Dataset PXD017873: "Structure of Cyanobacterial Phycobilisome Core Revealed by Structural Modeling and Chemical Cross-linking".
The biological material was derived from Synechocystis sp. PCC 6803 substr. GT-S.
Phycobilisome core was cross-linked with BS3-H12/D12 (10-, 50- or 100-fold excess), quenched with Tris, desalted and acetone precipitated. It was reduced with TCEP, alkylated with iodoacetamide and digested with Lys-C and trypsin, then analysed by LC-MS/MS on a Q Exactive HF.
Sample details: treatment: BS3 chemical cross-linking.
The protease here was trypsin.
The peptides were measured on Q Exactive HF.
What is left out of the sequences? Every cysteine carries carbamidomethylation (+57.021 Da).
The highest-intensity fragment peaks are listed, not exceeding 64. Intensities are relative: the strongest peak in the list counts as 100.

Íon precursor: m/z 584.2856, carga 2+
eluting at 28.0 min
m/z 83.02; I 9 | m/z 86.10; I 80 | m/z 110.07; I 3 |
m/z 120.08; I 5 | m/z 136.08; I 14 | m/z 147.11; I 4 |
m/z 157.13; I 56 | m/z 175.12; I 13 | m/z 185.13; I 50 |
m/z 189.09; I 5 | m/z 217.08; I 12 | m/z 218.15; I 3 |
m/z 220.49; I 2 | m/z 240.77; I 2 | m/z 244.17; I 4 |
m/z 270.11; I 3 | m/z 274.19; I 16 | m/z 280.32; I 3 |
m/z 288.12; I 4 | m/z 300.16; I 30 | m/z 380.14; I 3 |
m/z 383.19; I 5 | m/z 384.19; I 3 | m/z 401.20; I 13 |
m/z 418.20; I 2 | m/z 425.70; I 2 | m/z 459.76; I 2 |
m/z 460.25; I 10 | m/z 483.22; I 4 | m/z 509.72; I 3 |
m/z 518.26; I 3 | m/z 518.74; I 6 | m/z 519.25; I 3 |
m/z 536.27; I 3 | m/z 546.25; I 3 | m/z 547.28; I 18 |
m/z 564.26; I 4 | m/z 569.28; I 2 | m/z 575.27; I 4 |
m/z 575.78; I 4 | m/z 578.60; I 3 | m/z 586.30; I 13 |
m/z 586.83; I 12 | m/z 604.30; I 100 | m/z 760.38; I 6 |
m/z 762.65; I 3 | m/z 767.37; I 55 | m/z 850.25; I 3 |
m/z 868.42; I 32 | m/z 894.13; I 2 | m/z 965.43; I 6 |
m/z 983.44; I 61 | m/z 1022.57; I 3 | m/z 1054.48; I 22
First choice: LADTYGSGEVR, probability 0.99
Modifications: none; Molecular formula: C49H78N14O19; Monoisotopic mass: 1166.5568 Da; Precursor mass error: -0.1 ppm; Matched intensity: 86%; Cleavages seen: 9 of 10; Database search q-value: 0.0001; Measured neutral mass: 1166.557 Da
Fragment assignments:
- imm L/I, 86.10
- imm Y, 136.08
- a2, 157.13
- y1, 175.12
- b2, 185.13
- int DT-CO, 189.09
- int DT, 217.08
- int ADT-H2O, 270.11
- y2, 274.19
- int ADT, 288.12
- b3, 300.16
- int DTY, 380.14
- b4-H2O, 383.19
- y7++, 384.19
- b4, 401.20
- y8-H2O++, 425.70
- y4, 460.25
- y9-H2O++, 483.22
- y10-H2O++, 518.74
- b5-H2O, 546.25
- y5, 547.28
- precursor-H2O++, 575.27
- precursor-H2O++ isotope, 575.78
- y6, 604.30
- y7, 767.37
- y8, 868.42
- y9-H2O, 965.43
- y9, 983.44
- y10, 1054.48